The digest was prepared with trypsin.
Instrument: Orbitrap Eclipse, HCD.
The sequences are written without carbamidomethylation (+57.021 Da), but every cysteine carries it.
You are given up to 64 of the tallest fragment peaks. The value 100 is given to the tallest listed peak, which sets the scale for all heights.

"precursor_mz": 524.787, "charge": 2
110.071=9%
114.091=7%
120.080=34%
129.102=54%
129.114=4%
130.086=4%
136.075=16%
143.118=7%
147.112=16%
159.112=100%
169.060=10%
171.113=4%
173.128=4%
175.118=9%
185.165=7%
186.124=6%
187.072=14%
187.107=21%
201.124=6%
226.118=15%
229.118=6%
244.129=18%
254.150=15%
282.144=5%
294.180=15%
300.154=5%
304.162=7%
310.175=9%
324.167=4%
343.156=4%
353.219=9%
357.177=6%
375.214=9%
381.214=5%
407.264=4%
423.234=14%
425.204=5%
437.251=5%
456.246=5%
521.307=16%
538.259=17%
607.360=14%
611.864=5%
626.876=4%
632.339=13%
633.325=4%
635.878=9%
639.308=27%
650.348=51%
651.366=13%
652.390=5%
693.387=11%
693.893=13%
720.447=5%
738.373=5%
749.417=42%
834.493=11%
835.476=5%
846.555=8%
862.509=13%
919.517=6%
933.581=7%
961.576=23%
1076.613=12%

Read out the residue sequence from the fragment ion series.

The neutral mass is 1047.559 Da for the 2+ precursor at m/z 524.787.

y ladder from the C-terminus, baseline water + proton = 19.018:
y1 147.112: +128.094 = K
y2 294.180: +147.068 = F
y3 407.264: +113.084 = L/I
y4 521.307: +114.043 = N
y5 650.348: +129.041 = E
y6 749.417: +99.069 = V
y7 862.509: +113.092 = L/I
y8 919.517: +57.008 = G
The gap from the last y ion to the whole peptide (MH+) is 129.05, which corresponds to E

b ladder as read from the N-terminus, with a proton (1.007) as the base:
b ion 187.072: +186.065 = maybe W, or A + D, or E + G; order not shown
b ion 300.154: +113.082 = L/I

The peptide matched here is EGIVENLFK; its mass is calculated as 1047.560 Da. These steps cannot tell L from I.

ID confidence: 0.99
Annotation: y1-H2O (129.102), y5 (650.348), y6 (749.417), F immonium (120.080), y1 (147.112), y4 (521.307), y2 (294.180), b2 (187.072), y7 (862.509), y5-H2O (632.339), b2-H2O (169.060), y6(2+) (375.214), y8 (919.517), int(ENL) (357.177), b3 (300.154), b3-H2O (282.144), b7-NH3 (738.373), b4-H2O (381.214), int(IVEN) (456.246), y1-NH3 (130.086), y3 (407.264), y5-NH3 (633.325)
Likely co-fragmented peptide: VSHLLGINVTDFTR (3+), giving y1 (175.118), b2 (187.107), b3 (324.167), y3 (423.234), b4 (437.251), y4 (538.259), y5 (639.308)